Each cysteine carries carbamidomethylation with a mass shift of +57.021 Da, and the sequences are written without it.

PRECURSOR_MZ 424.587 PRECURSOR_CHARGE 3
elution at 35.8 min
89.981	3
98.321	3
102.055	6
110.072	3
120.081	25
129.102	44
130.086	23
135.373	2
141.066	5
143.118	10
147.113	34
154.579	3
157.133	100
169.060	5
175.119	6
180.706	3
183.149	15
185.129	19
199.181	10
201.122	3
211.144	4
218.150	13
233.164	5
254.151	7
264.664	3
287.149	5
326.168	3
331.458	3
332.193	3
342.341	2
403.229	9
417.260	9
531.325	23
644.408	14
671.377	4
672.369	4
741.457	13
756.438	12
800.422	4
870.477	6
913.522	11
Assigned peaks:
  147.11 y1 +K
  218.15 y2 +A
  332.19 y3 +N
  671.38 y6 +PLE
  185.13 b2 +AL
  129.10 y1-H2O
  130.09 y1-NH3
  201.12 y2-NH3
  157.13 a2
  183.15 internal PL-CO
  211.14 internal PL
  417.26 internal LFR
  102.06 imm. E
  120.08 imm. F
Best candidate: ALLFRPLENAK
Confidence in the match: confident
Mods: none
Calculated mass: 1270.7398 Da
Explained intensity: 63%
Backbone bonds with an ion: 5 of 10
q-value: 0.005
Organism: Helicobacter pylori

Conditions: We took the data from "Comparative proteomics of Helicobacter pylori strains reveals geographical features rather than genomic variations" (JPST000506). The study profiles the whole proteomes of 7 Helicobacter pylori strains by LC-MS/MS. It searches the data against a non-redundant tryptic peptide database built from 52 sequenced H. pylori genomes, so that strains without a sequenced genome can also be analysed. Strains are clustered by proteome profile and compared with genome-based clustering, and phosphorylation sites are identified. Sample conditions: organism: Helicobacter pylori. Proteins were proteolysed with trypsin.